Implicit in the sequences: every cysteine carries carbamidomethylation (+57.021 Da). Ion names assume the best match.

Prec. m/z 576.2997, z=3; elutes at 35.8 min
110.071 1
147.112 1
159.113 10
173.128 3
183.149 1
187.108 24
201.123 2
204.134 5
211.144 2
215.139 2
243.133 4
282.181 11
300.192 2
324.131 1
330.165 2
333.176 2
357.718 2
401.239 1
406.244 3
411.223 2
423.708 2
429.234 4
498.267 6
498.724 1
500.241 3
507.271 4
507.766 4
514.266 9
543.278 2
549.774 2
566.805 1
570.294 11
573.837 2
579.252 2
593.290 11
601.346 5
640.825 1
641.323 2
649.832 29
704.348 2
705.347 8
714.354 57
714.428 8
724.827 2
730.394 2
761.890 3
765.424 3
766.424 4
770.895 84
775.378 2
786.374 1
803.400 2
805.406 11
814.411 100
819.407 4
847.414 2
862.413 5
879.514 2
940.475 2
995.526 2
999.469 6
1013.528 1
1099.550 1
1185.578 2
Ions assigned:
mz,ion
147.112,y1 +K
204.134,y2 +G
333.176,y3 +E
704.348,y6 +EEI
775.378,y7 +A
862.413,y8 +S
999.469,y9 +H
500.241,y9++
549.774,y10++ +V
1185.578,y11 +S
593.290,y11++
649.832,y12++ +L
714.354,y13++ +E
770.895,y14++ +L
514.266,y14+++
814.411,y15++ +S
543.278,y15+++
187.108,b2 +VS
300.192,b3 +L
429.234,b4 +E
641.323,b12++
640.825,y12-H2O++
705.347,y13-H2O++
761.890,y14-H2O++
805.406,y15-H2O++
282.181,b3-H2O
411.223,b4-H2O
159.113,a2
401.239,a4
570.294,p-H2O+++
173.128,int SL-CO
201.123,int SL
215.139,int LE-CO
243.133,int LE
330.165,int SLE
110.071,Imm-H
Proposed peptide: VSLELSVHSAEEIEGK
Estimated confidence: 99%
Other possibilities: none in contention
Mods: none | Elemental formula: C74H123N19O28 | Calculated monoisotopic mass: 1725.8785 Da | Precursor error: -0.7 ppm | Intensity explained: 86% | Backbone bonds with an ion: 14 of 15 | Neutral mass: 1725.877 Da | Order not shown by the fragments: none

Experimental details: Recorded for this sample: run type: standard. The peptide ions were fragmented by HCD. These are synthetic peptides, not a digest.